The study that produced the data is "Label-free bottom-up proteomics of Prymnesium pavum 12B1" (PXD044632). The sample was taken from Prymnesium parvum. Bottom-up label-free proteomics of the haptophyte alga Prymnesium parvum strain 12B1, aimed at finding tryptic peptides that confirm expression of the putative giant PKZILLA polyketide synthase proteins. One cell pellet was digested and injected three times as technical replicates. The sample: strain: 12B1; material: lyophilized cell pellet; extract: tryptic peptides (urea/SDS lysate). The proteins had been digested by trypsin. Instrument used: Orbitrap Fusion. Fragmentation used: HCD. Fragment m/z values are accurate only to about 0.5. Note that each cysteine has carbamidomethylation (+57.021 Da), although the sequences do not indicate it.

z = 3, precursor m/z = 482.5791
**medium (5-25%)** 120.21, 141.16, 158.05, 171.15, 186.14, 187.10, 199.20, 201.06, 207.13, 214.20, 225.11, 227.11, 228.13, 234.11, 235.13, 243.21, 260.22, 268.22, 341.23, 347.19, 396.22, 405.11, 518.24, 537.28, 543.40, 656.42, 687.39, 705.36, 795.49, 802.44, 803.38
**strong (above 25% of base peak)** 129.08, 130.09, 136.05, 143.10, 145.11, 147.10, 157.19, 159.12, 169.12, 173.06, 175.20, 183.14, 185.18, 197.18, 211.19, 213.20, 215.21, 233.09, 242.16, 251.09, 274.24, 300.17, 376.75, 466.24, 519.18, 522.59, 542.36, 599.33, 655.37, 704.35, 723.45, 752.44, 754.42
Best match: TALVQMFHSAGQR (98%)
Molecular formula: C62H100N20O18S
Precursor error: -6.2 ppm
Share of listed intensity explained: 20%
Bond coverage: 5 of 12
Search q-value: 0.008
Protein match: Intraflagellar transport protein 27 homolog (AB1Y20_015206, A0AB34K046)
Protein's organism: Prymnesium parvum
Neutral mass: 1444.715 Da
Residues the ladder does not order: T1-A2, L3-M6, S9-Q12
Assigned peaks: 120.21 [F immonium], 145.11 [a2], 157.19 [y1-H2O], 173.06 [b2], 175.20 [y1], 268.22 [b3-H2O or y7 3+], 396.22 [b7 2+], 518.24 [y5], 655.37 [y6], 656.42 [y6 iso1], 802.44 [y7]